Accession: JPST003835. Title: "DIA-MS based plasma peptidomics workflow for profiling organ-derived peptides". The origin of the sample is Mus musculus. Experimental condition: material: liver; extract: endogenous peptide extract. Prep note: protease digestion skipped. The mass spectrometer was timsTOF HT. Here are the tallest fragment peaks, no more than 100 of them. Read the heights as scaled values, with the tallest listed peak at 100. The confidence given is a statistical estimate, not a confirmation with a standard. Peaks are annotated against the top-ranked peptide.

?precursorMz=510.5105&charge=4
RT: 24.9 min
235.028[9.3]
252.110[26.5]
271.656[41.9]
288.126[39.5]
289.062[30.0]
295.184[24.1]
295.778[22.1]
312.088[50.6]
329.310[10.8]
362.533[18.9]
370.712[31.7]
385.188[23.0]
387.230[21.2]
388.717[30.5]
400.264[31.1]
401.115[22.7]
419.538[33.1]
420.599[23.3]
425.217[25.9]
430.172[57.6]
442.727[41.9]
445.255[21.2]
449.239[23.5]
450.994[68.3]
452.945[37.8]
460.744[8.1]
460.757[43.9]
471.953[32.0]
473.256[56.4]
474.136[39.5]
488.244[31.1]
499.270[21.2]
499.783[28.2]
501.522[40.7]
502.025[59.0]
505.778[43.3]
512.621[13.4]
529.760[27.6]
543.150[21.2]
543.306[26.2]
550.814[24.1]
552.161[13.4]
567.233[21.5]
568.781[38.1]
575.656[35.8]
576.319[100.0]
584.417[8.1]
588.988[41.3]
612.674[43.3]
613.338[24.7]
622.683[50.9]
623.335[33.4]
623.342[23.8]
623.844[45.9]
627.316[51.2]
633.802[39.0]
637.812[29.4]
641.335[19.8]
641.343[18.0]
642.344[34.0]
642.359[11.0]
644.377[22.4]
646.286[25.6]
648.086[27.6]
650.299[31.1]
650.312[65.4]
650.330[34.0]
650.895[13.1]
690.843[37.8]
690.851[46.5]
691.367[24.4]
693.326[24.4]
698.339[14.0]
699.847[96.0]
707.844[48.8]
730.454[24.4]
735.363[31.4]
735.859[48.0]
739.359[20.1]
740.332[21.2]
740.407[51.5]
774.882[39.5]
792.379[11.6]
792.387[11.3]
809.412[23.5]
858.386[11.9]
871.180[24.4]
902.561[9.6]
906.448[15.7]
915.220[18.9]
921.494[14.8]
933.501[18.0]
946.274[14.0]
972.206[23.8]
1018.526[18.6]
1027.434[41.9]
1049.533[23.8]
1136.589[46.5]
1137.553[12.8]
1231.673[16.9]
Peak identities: 425.217 is y3 +MFK, 693.326 is y5 +MH, 792.387 is y6 +V, 460.744 is y7++ +K, 1049.533 is y8 +E, 568.781 is y9++ +S, 650.312 is y10++ +Y, 699.847 is y11++ +V, 735.363 is y12++ +A, 473.256 is b5, 641.335 is b7 +PA, 740.407 is b8 +V, 370.712 is b8++, 690.843 is y11-H2O++, 774.882 is y13-H2O++, 385.188 is b4-NH3, 623.335 is b7-H2O, 613.338 is a7, 735.859 is y12++ isotope
Candidate: STRGAPAVYSEKVMHMFK
Chance of being right: 0.99
Other possibilities: none close
Elemental formula: C90H143N25O25S2
Share of listed intensity explained: 22%
Backbone bonds with an ion: 10 of 17
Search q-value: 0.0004
Source protein: Unconventional myosin-XVIIIa (Myo18a, Q9JMH9)
Position in protein: 446-463
Protein's organism: Mus musculus
Neutral mass: 2038.013 Da